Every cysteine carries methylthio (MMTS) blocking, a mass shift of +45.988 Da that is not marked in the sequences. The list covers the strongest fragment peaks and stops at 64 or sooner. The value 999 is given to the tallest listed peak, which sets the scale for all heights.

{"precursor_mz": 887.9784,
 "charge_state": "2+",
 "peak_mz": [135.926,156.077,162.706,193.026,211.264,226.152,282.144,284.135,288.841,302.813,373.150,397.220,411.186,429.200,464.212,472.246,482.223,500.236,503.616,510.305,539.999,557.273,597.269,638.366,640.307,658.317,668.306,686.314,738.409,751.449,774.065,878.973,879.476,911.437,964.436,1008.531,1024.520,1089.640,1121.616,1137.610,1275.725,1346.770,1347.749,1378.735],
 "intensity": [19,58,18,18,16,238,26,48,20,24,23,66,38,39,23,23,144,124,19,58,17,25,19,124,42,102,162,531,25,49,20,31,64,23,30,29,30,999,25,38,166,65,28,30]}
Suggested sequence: EGLEAWPQLLQLLQH
Match probability: 99%
Formula: C82H127N21O23; Monoisotopic mass: 1773.9414 Da; Mass error: +0.5 ppm; Source protein: Importin-4 (IPO4, Q8TEX9); Observed mass: 1773.942 Da; Specificity: one end was not made by the enzyme; Order not fixed by the main ion series: E1-L3, P7-Q8
Peak annotations:
1089.640,y9
686.314,b6
1275.725,y10
668.306,b6-H2O
482.223,b5-H2O
500.236,b5
638.366,y5
658.317,a6
397.220,y3
1346.770,y11
879.476,prec-NH3++
510.305,y4
156.077,y1
751.449,y6
284.135,y2
429.200,b4
411.186,b4-H2O
1137.610,b10
878.973,prec-H2O++
1378.735,b12
1024.520,b9
282.144,b3-H2O
738.409,y12++
911.437,b8

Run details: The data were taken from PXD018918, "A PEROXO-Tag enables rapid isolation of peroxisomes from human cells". Source species: Homo sapiens. Experimental condition: strain: HEK293T; material: whole-cell lysate; extract: none (whole-cell digest); pool: Control-PEROXO and HA-PEROXO cells combined, high pH fractionated. Digest: trypsin. Acquisition was done on Q Exactive HF-X.